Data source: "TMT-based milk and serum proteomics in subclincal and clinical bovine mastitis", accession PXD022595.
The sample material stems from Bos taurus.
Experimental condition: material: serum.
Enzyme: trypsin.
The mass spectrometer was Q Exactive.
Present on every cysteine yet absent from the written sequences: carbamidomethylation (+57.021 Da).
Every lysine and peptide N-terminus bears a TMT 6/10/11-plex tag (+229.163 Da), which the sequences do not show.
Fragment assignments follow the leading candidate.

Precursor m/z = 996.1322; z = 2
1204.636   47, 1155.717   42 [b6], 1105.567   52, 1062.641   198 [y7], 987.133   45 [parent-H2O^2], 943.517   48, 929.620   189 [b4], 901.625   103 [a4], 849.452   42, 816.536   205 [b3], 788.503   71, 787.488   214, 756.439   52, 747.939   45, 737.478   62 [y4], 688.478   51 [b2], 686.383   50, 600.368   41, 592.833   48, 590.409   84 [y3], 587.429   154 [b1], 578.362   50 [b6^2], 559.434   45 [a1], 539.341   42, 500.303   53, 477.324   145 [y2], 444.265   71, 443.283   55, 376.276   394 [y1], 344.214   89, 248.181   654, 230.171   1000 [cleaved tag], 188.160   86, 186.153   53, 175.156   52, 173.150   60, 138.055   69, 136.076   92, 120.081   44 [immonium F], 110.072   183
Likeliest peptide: KTQIPEVFLTK
P(correct): 0.99
Modified residues: only the fixed ones
Molecular formula: C85[13C]12H162N17[15N]3O23
Calculated mass: 1990.2435 Da
Precursor mass error: +3.2 ppm
Explained intensity: 55%
From protein: Vitamin D-binding protein (GC, Q3MHN5)
Measured neutral mass: 1990.250 Da